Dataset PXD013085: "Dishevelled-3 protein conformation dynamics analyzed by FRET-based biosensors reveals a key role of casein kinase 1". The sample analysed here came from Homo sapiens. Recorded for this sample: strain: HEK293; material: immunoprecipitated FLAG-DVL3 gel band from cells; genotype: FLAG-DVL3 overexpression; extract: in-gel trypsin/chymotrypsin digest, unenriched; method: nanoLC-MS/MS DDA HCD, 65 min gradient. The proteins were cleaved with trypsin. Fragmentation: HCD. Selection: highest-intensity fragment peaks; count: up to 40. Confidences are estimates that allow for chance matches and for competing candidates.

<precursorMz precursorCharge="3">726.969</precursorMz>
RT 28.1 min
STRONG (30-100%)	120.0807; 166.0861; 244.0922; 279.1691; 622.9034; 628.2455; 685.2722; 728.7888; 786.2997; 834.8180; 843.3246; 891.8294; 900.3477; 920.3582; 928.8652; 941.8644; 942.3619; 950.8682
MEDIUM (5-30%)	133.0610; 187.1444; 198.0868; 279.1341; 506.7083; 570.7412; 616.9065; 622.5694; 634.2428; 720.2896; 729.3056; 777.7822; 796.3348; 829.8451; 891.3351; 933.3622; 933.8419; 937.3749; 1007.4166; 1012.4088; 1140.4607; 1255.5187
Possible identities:
  DQGSRHDSEQDNSDNNTIF, firm
Theoretical neutral mass: 2177.8846 Da; Backbone bonds with an ion: 12 of 18; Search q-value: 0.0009; Source protein: RNA-binding protein FUS (FUS, P35637); Location: 270-288; Species: Homo sapiens; Order taken from the database: D1-Q2, G3-D7, S8-E9
Fragment assignments:
120.08 → immonium F
166.09 → y1
244.09 → b2
279.17 → y2
506.71 → b9 2+
570.74 → b10 2+
628.25 → b11 2+
685.27 → b12 2+
728.79 → b13 2+
777.78 → b14-NH3 2+
786.30 → b14 2+
796.33 → b7
834.82 → b15-NH3 2+
843.32 → b15 2+
891.34 → b16-H2O 2+
891.83 → b16-NH3 2+
900.35 → b16 2+
941.86 → b17-H2O 2+
942.36 → b17-NH3 2+
950.87 → b17 2+
1007.42 → b18 2+
1012.41 → b9
1140.46 → b10